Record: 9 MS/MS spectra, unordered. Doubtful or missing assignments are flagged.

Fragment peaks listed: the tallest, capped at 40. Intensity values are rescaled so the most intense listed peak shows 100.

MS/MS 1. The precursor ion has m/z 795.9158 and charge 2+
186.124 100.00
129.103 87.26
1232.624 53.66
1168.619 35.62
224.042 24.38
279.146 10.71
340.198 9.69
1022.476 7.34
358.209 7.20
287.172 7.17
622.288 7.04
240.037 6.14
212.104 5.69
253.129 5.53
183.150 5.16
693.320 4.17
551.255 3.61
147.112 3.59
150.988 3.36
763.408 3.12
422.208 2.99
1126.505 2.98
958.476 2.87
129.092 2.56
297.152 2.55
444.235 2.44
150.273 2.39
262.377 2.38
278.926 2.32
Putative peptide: ATGKPLSELAAEM(ox)QK isolated at M+1
Estimated probability: 0.99
Could also be: none found
Formula: C67H116N18O24S | Bond coverage: 7 of 14
Identified fragments: 129.103 -> y1-H2O, 147.112 -> y1, 212.104 -> b3-H2O, 287.172 -> internal TGK, 340.198 -> b4-H2O, 358.209 -> b4, 422.208 -> y3, 551.255 -> y4, 622.288 -> y5, 693.320 -> y6, 1022.476 -> y9, 1168.619 -> b12, 1232.624 -> y11

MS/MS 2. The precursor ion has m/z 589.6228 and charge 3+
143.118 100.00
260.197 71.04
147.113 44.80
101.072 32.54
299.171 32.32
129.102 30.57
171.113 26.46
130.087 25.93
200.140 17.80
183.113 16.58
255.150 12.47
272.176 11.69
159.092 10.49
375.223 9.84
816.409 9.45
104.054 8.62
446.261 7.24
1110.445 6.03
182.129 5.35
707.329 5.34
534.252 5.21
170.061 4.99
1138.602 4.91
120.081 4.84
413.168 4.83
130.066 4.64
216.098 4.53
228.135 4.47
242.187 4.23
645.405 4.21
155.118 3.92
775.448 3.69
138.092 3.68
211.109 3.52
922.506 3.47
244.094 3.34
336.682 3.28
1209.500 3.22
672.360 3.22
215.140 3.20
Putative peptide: GIQVGTEIMSGPEADIK with a sodium ion in place of a proton (+21.982 Da); the site is not settled
Estimated probability: 0.90
Could also be: none found
Identified fragments: 101.072 -> imm(Q), 104.054 -> imm(M), 129.102 -> y1-H2O, 130.087 -> y1-NH3, 143.118 -> a2, 147.113 -> y1, 171.113 -> b2, 200.140 -> internal QV-CO, 228.135 -> internal QV, 242.187 -> y2-H2O, 260.197 -> y2, 299.171 -> b3, 336.682 -> y6 2+, 375.223 -> y3, 413.168 -> internal PEAD, 446.261 -> y4, 672.360 -> y6, 707.329 -> b7, 816.409 -> y8

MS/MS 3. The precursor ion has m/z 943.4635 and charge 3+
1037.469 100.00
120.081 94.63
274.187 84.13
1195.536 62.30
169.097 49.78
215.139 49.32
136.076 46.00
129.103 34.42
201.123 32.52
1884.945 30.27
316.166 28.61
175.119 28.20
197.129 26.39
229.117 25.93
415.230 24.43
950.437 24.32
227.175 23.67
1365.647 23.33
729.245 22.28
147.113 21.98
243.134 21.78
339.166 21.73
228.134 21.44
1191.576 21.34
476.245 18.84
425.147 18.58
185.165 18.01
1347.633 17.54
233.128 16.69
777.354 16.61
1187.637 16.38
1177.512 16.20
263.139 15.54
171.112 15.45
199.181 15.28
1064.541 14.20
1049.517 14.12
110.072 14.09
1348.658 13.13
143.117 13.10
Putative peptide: no reliable match

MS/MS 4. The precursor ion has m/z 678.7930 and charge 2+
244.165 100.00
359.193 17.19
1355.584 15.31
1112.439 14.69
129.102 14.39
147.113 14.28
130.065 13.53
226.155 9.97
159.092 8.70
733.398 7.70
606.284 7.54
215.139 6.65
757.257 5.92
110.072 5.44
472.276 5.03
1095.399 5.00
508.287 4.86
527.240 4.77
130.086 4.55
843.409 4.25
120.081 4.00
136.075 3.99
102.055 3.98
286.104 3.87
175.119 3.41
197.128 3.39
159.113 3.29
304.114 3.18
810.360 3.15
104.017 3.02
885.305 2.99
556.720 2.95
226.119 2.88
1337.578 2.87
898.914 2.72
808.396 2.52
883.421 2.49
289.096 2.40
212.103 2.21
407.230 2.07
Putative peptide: unknown

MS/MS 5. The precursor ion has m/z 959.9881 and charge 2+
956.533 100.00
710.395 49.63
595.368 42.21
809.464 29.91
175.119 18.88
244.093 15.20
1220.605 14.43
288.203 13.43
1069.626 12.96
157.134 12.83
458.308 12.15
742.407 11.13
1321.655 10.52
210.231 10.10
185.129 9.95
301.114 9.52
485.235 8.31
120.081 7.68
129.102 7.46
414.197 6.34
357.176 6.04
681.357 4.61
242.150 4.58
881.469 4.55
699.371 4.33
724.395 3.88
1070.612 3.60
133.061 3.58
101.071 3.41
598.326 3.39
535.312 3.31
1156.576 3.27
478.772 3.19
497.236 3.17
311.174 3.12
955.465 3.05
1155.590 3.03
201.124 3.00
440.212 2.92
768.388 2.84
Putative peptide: AIGDQLTC[+47.9847]IFVDHGLLR
Estimated probability: 0.40
Could also be: anything else, probability 0.60
Identified fragments: 101.071 -> imm(Q), 120.081 -> imm(F), 157.134 -> a2, 175.119 -> y1, 185.129 -> b2, 242.150 -> b3, 244.093 -> internal DQ, 288.203 -> y2, 301.114 -> internal GDQ, 357.176 -> b4, 414.197 -> internal IGDQ, 458.308 -> y4, 478.772 -> y8 2+, 485.235 -> b5, 535.312 -> y9 2+, 595.368 -> y5, 598.326 -> b6, 681.357 -> b7-H2O, 699.371 -> b7, 710.395 -> y6, 809.464 -> y7, 956.533 -> y8, 1069.626 -> y9, 1220.605 -> y10, 1321.655 -> y11

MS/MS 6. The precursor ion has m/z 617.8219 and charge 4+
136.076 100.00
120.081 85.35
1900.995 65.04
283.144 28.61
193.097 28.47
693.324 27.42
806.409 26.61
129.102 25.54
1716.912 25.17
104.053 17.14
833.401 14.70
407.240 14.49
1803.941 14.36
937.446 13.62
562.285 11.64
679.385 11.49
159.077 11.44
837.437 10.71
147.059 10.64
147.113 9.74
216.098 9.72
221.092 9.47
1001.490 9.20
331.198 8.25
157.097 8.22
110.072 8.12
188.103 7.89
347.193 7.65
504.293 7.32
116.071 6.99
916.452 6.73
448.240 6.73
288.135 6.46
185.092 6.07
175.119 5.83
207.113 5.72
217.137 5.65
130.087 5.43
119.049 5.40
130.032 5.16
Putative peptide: YFTGVPSPVKRPEDTD(me)MVIFR
Estimated probability: 0.15
Could also be: YFTGVPSPVKRPE(me)DTDMVIFR, probability 0.10; YFTGVPSPVKR(me)PEDTDMVIFR, probability 0.05; YFTGVPSPVKRPED(me)TDMVIFR, probability 0.05; anything else, probability 0.65
The doubt is over which residue is modified.
Identified fragments under the best match: 104.053 -> imm(M), 120.081 -> imm(F), 129.102 -> internal GV-CO, 136.076 -> imm(Y), 157.097 -> internal GV, 159.077 -> internal TG, 175.119 -> y1, 185.092 -> internal PS, 283.144 -> a2, 448.240 -> y7 2+, 1716.912 -> y14, 1803.941 -> y15, 1900.995 -> y16

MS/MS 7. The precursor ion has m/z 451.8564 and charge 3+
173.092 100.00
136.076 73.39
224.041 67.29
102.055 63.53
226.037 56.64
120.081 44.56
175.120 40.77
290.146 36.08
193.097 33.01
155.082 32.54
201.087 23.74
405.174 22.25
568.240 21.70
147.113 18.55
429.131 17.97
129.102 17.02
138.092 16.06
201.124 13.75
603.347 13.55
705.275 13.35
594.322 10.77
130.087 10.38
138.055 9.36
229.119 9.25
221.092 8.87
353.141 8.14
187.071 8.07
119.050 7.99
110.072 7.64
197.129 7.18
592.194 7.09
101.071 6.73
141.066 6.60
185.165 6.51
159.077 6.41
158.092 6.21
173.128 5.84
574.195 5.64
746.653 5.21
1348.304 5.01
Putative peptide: AEGYEVLYDDR, carrying an aluminium ion in place of three protons (+23.958 Da) at an undetermined site
Estimated probability: 0.90
Could also be: none found
Identified fragments: 102.055 -> imm(E), 136.076 -> imm(Y), 158.092 -> y1-NH3, 159.077 -> internal EG-CO, 173.092 -> a2, 175.120 -> y1, 187.071 -> internal EG, 193.097 -> internal GY-CO, 201.087 -> b2, 201.124 -> internal EV-CO, 221.092 -> internal GY, 229.119 -> internal EV, 290.146 -> y2, 353.141 -> y5 2+, 429.131 -> y3, 568.240 -> y9-H2O 2+, 592.194 -> y4, 705.275 -> y5

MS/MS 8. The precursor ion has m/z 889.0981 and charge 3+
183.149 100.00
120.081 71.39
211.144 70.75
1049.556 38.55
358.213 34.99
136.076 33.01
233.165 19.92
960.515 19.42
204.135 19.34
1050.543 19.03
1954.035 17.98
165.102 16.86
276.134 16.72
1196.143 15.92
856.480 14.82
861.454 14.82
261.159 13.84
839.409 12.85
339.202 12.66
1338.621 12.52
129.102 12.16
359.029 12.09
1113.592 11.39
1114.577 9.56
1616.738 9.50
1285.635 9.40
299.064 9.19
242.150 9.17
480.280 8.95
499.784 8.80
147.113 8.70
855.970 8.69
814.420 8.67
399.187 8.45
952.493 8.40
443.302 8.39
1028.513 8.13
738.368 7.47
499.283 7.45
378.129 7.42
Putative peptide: IGEIRYEVFDDYDPLTEEYLGK isolated at M+1
Estimated probability: 0.90
Could also be: none found
Formula: C122H178N26O41 | Bond coverage: 9 of 21
Identified fragments: 120.081 -> imm(F), 129.102 -> y1-H2O, 136.076 -> imm(Y), 147.113 -> y1, 204.135 -> y2, 378.129 -> internal FDD, 480.280 -> y4, 738.368 -> y6, 839.409 -> y7, 861.454 -> b7, 952.493 -> y8, 960.515 -> b8, 1049.556 -> y9

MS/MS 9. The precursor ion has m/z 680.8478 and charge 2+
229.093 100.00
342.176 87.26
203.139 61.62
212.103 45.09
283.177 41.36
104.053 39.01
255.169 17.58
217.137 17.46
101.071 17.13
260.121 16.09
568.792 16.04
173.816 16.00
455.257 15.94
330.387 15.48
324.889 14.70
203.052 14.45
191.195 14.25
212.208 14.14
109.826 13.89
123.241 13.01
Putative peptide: NNILSQASQAMLA
Estimated probability: 0.80
Could also be: anything else, probability 0.20
Identified fragments: 101.071 -> imm(Q), 104.053 -> imm(M), 203.139 -> y2, 229.093 -> b2, 342.176 -> b3, 455.257 -> b4

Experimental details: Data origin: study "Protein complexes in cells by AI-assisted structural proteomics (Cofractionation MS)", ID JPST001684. Derived from Bacillus subtilis subsp. subtilis str. 168. Protease for the digest: trypsin. Note that the instrument was Q Exactive.